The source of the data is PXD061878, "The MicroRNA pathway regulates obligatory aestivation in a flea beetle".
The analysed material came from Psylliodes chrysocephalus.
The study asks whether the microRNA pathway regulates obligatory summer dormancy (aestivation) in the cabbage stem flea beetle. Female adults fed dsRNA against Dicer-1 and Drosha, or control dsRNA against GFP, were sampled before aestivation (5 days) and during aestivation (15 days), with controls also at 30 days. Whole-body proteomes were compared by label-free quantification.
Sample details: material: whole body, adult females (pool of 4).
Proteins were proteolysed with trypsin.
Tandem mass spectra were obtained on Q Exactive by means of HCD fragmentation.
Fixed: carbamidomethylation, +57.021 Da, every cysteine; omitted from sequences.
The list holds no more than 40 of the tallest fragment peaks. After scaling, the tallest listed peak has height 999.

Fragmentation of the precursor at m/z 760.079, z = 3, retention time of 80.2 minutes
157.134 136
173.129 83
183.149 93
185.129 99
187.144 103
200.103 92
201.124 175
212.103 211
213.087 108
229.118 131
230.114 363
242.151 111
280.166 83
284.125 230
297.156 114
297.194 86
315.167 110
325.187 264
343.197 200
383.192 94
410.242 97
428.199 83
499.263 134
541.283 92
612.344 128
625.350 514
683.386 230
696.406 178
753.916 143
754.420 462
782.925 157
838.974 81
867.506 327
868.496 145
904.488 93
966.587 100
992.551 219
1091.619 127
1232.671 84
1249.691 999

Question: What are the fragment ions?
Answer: 499.263 y4 | 612.344 y5 | 683.386 y6 | 754.420 y7 | 867.506 y8 | 966.587 y9 | 1249.691 y12 | 625.350 y12 2+ | 753.916 y15 2+ | 838.974 y17 2+ | 904.488 y18 2+ | 230.114 b3 | 343.197 b4 | 1232.671 y12-NH3 | 212.103 b3-H2O | 325.187 b4-H2O | 157.134 internal-LA-CO | 173.129 internal-SI-CO | 185.129 internal-LA | 201.124 internal-SI | 213.087 internal-PD | 242.151 internal-LQ | 284.125 internal-PDA | 315.167 internal-GIGS | 383.192 internal-PDAV

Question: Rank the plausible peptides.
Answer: GATLQMGIGSIPDAVLAALTNHK
Confidence: high
Next best: none in contention

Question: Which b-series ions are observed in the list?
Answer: b3 and b4.

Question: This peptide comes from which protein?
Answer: Acetyl-CoA hydrolase (PSYICH_LOCUS1176, A0A9P0CIF1), residues 248 to 270.

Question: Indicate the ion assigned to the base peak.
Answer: At m/z 1249.691: y12, corresponding to the last 12 residues (PDAVLAALTNHK), charge 1+.

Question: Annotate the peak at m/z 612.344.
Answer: At m/z 612.344: y5, corresponding to the last 5 residues (LTNHK), charge 1+.